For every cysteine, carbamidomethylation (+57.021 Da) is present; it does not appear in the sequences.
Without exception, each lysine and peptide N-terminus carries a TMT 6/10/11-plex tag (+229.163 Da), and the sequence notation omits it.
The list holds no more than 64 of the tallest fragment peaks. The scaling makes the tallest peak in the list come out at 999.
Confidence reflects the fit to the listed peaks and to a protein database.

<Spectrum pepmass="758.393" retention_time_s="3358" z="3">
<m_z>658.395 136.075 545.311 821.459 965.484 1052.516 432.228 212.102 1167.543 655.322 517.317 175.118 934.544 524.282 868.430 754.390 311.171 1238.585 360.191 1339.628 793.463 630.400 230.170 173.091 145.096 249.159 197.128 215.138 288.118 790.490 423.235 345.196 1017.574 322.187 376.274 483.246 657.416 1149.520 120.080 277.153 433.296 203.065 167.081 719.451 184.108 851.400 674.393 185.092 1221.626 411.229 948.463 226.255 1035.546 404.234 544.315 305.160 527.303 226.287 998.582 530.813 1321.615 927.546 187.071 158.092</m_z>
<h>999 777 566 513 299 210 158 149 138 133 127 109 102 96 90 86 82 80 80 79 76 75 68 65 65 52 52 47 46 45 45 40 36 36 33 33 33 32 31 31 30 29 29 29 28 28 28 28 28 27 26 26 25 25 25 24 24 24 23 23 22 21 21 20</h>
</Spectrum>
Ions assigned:
- b4, 658.395
- imm Y, 136.075
- b3, 545.311
- b5, 821.459
- y8, 965.484
- y9, 1052.516
- b2, 432.228
- internal PN, 212.102
- y10, 1167.543
- y5, 655.322
- a3, 517.317
- y1, 175.118
- b6, 934.544
- y4, 524.282
- y7, 868.430
- y6, 754.390
- internal PNV, 311.171
- y11, 1238.585
- y12, 1339.628
- a5, 793.463
- a4, 630.400
- cleaved tag, 230.170
- internal TA, 173.091
- internal TA-CO, 145.096
- internal IY-CO, 249.159
- internal LT-H2O, 197.128
- internal LT, 215.138
- internal TAD, 288.118
- y3, 423.235
- b1, 345.196
- b7-H2O, 1017.574
- y2, 322.187
- y8^2+, 483.246
- imm F, 120.080
- internal IY, 277.153
- internal DS, 203.065
- internal SP-H2O, 167.081
- internal PN-CO, 184.108
- y7-NH3, 851.400
- internal SP, 185.092
- y8-NH3, 948.463
- a2, 404.234
- y2-NH3, 305.160
- b3-H2O, 527.303
- y12-H2O, 1321.615
- internal AD, 187.071
- y1-NH3, 158.092
Likeliest peptide: DSIIYLTADSPNVMTTFR
Certainty: 0.99
Other contenders: none
Modifications: only the fixed ones
Elemental formula: C98[13C]4H162N23[15N]O32S
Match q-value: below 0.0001
Residues the ladder does not order: none

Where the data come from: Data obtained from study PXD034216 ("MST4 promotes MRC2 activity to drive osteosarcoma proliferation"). Species: Homo sapiens. Sample details: strain: SaOS-2; material: osteosarcoma cells; tmt mix: MST4 overexpression and empty vector control, three replicates each. Protein digestion was performed with trypsin. Mass spectrometer: Orbitrap Fusion. Fragmentation method: HCD.